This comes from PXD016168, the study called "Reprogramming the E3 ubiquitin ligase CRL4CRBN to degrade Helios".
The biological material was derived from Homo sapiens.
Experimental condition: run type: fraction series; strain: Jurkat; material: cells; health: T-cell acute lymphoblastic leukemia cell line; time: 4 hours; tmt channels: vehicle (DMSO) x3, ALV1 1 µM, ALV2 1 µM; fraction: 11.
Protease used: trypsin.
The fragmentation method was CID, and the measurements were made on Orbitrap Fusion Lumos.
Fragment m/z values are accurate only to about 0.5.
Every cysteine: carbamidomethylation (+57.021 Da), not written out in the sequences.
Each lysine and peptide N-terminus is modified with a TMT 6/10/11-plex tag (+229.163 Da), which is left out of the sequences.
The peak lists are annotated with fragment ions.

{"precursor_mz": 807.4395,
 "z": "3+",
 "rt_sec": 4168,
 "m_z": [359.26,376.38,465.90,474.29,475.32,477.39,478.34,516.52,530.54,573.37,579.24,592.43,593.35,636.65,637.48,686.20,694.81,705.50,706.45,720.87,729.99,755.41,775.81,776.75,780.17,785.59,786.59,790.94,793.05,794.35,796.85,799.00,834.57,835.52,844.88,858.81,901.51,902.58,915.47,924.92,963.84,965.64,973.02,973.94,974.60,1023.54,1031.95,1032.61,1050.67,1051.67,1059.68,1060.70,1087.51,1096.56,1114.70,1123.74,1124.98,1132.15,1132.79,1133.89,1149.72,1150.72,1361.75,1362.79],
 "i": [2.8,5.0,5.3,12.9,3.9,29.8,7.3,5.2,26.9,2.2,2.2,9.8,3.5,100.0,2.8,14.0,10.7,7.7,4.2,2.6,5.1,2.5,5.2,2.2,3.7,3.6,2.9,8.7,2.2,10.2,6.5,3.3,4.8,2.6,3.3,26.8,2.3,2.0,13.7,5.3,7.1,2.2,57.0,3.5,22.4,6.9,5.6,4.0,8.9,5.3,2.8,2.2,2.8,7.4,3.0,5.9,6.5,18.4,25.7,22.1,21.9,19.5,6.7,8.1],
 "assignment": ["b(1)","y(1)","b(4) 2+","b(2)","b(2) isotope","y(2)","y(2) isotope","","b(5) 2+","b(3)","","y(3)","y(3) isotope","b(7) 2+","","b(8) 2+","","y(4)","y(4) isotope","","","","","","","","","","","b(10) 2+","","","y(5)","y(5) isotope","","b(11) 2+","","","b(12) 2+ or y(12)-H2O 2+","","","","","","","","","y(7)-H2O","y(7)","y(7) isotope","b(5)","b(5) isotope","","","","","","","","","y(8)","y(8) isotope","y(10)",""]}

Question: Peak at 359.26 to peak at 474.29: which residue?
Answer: Difference 115.03, in line with aspartate (D) (residue mass 115.03).

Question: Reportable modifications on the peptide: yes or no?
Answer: No, nothing to report.

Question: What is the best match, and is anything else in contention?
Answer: EDVKEPDVSEELDTK
Conf.: 99%